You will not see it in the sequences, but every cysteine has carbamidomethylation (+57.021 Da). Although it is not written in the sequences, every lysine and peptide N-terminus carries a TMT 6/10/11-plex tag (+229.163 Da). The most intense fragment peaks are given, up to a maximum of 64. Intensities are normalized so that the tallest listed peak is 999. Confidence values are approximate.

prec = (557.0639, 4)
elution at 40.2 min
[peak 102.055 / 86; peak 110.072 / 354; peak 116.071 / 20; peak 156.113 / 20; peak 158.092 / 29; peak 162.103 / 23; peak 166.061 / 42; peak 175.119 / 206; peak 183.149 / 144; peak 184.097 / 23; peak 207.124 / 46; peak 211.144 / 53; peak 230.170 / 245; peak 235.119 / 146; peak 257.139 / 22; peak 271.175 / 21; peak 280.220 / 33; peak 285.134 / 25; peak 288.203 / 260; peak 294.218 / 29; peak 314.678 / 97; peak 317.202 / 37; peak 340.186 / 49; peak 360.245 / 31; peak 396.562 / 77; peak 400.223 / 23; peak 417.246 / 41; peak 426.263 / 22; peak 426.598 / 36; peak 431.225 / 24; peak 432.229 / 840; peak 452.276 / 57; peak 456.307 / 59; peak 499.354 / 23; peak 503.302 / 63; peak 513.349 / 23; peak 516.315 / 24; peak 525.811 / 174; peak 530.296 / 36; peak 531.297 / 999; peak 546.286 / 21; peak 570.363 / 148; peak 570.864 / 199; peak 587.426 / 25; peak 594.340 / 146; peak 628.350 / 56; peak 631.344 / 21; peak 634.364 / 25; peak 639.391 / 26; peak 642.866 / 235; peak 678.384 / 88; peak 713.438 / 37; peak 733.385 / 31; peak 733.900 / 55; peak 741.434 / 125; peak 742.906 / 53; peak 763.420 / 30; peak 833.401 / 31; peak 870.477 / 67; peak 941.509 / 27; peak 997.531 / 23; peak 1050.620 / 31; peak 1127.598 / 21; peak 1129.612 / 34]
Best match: SDVPIQ[Deamidated]APHFKEELR
ID confidence: 0.99
Modifications: deamidation on Q6
Molecular formula: C95[13C]8H163N23[15N]2O29
Calculated monoisotopic mass: 2224.2258 Da
Intensity explained: 82%
Source protein: Titin (Ttn, A2ASS6)
Residues: 32710-32724
Observed mass: 2224.226 Da
Order not shown by the fragments: none
Assigned peaks:
[peak 102.055 / 86 <imm E>; peak 110.072 / 354 <imm H>; peak 116.071 / 20 <?>; peak 156.113 / 20 <?>; peak 158.092 / 29 <y1-NH3>; peak 162.103 / 23 <?>; peak 166.061 / 42 <?>; peak 175.119 / 206 <y1>; peak 183.149 / 144 <internal PI-CO>; peak 184.097 / 23 <?>; peak 207.124 / 46 <internal PH-CO>; peak 211.144 / 53 <internal PI>; peak 230.170 / 245 <whole tag>; peak 235.119 / 146 <internal PH>; peak 257.139 / 22 <internal HF-CO>; peak 271.175 / 21 <y2-NH3>; peak 280.220 / 33 <?>; peak 285.134 / 25 <internal HF>; peak 288.203 / 260 <y2>; peak 294.218 / 29 <?>; peak 314.678 / 97 <?>; peak 317.202 / 37 <b1>; peak 340.186 / 49 <internal PIQ[Deamidated]>; peak 360.245 / 31 <?>; peak 396.562 / 77 <y7^3>; peak 400.223 / 23 <y3-NH3>; peak 417.246 / 41 <y3>; peak 426.263 / 22 <?>; peak 426.598 / 36 <?>; peak 431.225 / 24 <?>; peak 432.229 / 840 <b2>; peak 452.276 / 57 <y5^2>; peak 456.307 / 59 <?>; peak 499.354 / 23 <?>; peak 503.302 / 63 <a3>; peak 513.349 / 23 <?>; peak 516.315 / 24 <?>; peak 525.811 / 174 <y6^2>; peak 530.296 / 36 <?>; peak 531.297 / 999 <b3>; peak 546.286 / 21 <y4>; peak 570.363 / 148 <?>; peak 570.864 / 199 <?>; peak 587.426 / 25 <?>; peak 594.340 / 146 <y7^2>; peak 628.350 / 56 <b4>; peak 631.344 / 21 <?>; peak 634.364 / 25 <?>; peak 639.391 / 26 <?>; peak 642.866 / 235 <y8^2>; peak 678.384 / 88 <y9^2>; peak 713.438 / 37 <a5>; peak 733.385 / 31 <?>; peak 733.900 / 55 <y10-H2O^2>; peak 741.434 / 125 <b5>; peak 742.906 / 53 <y10^2>; peak 763.420 / 30 <internal FKEE>; peak 833.401 / 31 <?>; peak 870.477 / 67 <b6>; peak 941.509 / 27 <b7>; peak 997.531 / 23 <internal PHFKEE>; peak 1050.620 / 31 <y6>; peak 1127.598 / 21 <?>; peak 1129.612 / 34 <?>]

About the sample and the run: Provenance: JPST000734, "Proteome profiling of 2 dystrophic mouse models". Organism: Mus musculus. Cleavage enzyme: trypsin. Data were collected with HCD fragmentation on Q Exactive.